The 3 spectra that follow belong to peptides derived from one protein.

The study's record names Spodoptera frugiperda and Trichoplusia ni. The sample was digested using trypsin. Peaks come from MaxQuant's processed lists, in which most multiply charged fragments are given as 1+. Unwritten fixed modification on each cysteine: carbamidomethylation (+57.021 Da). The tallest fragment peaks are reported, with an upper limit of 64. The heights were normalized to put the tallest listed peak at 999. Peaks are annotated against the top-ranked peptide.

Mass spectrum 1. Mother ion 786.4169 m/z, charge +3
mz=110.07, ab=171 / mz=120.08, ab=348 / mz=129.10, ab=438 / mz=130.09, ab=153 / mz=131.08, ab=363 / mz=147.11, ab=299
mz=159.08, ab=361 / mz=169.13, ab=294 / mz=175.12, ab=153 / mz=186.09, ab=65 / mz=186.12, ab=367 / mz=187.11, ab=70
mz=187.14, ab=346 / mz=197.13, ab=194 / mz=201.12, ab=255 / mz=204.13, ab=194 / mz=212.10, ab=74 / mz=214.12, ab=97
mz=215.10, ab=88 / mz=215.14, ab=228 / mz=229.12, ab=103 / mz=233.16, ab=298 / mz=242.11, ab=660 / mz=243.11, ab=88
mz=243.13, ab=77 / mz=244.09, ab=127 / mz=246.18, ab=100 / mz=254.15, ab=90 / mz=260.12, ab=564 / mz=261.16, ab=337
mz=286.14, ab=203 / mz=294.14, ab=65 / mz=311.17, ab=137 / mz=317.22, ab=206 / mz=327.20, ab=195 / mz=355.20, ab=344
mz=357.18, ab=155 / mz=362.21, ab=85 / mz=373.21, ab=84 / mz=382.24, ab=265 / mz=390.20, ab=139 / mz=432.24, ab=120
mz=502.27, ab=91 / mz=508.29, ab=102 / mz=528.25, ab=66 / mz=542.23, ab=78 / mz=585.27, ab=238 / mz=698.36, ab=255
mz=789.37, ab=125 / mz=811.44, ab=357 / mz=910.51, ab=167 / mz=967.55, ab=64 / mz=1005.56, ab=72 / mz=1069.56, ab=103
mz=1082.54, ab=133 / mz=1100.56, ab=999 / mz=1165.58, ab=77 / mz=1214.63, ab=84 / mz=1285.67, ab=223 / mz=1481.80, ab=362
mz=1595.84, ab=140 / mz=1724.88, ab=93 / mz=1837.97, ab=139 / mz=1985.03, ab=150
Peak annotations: imm. F at 120.08 | y1-H2O at 129.10 | y1-NH3 at 130.09 | a2 at 131.08 | y1 at 147.11 | b2 at 159.08 | int(PV-CO) at 169.13 | int(GK) at 186.12 | int(TL-CO) at 187.14 | int(PV) at 197.13 | int(NP) at 212.10 | int(TL) at 215.14 | int(LF-CO) at 233.16 | b3-H2O at 242.11 | int(LE) at 243.13 | int(EN) at 244.09 | y2 at 246.18 | int(PVG) at 254.15 | b3 at 260.12 | int(LF) at 261.16 | int(DAV) at 286.14 | int(NPV) at 311.17 | y3 at 317.22 | int(KPT) at 327.20 | b4-H2O at 355.20 | int(LEN) at 357.18 | int(TLF) at 362.21 | b4 at 373.21 | int(PVGK) at 382.24 | y4 at 432.24 | b5-H2O at 502.27 | y7 at 789.37 | y10-H2O at 1082.54 | y10 at 1100.56 | y12 at 1285.67 | y14 at 1481.80 | y15 at 1595.84 | y16 at 1724.88 | y17 at 1837.97 | y18 at 1985.03
Rank 1: SATLFLENPVGKPTLNQDDAVK - 0.99

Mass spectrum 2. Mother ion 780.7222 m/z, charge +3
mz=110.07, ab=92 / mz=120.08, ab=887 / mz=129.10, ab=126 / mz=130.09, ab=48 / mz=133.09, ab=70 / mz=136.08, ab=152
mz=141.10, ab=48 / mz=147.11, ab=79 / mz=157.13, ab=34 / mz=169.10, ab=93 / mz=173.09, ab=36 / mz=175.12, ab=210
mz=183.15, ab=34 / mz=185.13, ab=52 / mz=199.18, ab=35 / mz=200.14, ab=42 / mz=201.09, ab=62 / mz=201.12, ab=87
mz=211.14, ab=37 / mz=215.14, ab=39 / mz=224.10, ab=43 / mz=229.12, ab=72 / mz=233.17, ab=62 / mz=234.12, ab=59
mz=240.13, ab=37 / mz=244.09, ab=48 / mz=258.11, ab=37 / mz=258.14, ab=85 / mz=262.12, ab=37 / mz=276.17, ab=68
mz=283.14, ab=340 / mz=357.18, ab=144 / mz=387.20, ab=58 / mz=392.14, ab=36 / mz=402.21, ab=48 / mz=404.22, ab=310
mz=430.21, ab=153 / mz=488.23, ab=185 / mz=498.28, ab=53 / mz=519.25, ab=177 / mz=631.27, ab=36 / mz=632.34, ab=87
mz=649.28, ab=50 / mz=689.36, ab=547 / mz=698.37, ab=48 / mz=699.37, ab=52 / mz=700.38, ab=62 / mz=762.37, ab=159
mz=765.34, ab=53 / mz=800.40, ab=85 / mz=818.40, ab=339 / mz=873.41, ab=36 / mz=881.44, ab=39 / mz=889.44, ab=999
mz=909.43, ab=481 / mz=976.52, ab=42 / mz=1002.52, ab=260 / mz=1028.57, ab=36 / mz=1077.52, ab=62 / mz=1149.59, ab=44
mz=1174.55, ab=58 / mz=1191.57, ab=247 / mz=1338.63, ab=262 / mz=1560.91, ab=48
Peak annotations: imm. F at 120.08 | int(PA-CO) at 141.10 | int(IA-CO) at 157.13 | int(PA) at 169.10 | int(AE-CO) at 173.09 | y1 at 175.12 | int(IA) at 185.13 | int(AE) at 201.09 | int(DI-CO) at 201.12 | int(DI) at 229.12 | int(NF-CO) at 234.12 | b2-H2O at 240.13 | int(DQ) at 244.09 | int(AEG) at 258.11 | b2 at 258.14 | int(NF) at 262.12 | y2 at 276.17 | int(PAN) at 283.14 | int(IDQ) at 357.18 | b3-H2O at 387.20 | int(FED) at 392.14 | y3 at 404.22 | int(FPAN) at 430.21 | y4 at 519.25 | b5-H2O at 631.27 | y5 at 632.34 | b5 at 649.28 | y6 at 689.36 | b6 at 762.37 | y7-H2O at 800.40 | y7 at 818.40 | a7 at 881.44 | y8 at 889.44 | b7 at 909.43 | y9 at 1002.52 | b9 at 1077.52 | y10 at 1149.59 | b10-NH3 at 1174.55 | b10 at 1191.57 | b11 at 1338.63
Rank 1: KEFEDIFPANFIAEGIDQTR - 0.99

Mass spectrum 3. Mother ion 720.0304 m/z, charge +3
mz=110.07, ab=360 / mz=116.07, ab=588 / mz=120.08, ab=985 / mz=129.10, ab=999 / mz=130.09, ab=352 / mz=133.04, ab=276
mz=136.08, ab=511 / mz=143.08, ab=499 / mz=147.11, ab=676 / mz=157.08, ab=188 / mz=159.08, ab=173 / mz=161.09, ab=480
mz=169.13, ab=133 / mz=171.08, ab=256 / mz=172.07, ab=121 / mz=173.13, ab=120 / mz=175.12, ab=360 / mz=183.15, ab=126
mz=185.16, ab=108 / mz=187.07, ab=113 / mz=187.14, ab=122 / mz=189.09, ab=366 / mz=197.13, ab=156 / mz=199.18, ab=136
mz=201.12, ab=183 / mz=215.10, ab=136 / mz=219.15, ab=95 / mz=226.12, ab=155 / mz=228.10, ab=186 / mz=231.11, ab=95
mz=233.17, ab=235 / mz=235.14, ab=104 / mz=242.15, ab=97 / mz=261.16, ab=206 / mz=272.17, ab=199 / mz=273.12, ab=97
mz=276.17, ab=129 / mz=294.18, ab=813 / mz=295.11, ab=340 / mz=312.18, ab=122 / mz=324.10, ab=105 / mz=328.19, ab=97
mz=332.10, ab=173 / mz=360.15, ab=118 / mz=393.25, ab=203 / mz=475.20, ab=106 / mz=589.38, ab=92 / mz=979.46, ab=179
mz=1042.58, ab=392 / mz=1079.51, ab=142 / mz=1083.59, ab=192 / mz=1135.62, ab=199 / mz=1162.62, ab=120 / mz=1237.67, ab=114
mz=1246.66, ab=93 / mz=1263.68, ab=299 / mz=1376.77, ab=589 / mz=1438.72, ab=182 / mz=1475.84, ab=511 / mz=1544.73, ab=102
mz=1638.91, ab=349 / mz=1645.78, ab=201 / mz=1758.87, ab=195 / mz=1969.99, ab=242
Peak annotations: imm. F at 120.08 | y1-H2O at 129.10 | y1-NH3 at 130.09 | imm. C(cam) at 133.04 | imm. Y at 136.08 | y1 at 147.11 | int(TG) at 159.08 | a2 at 161.09 | b2-H2O at 171.08 | int(GN) at 172.07 | b2 at 189.09 | y3²⁺ at 197.13 | b3-H2O at 228.10 | int(LQ) at 242.15 | int(TGN) at 273.12 | y2-H2O at 276.17 | y2 at 294.18 | int(CY) at 324.10 | int(GNC) at 332.10 | b4 at 360.15 | y3 at 393.25 | y5 at 589.38 | y9 at 1135.62 | y10-NH3 at 1246.66 | y10 at 1263.68 | y11 at 1376.77 | y12 at 1475.84 | y13 at 1638.91 | y16 at 1969.99
Rank 1: STGNCYVLQENRFPVVFK - 0.99

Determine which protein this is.
Isoleucine--tRNA ligase, cytoplasmic (LOC118274277, A0A2H1W1Y2, Spodoptera frugiperda).

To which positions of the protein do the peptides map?
STGNCYVLQENRFPVVFK (252-269), KEFEDIFPANFIAEGIDQTR (547-566), SATLFLENPVGKPTLNQDDAVK (1172-1193).

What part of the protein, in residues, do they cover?
60 of its 1212 residues (5%).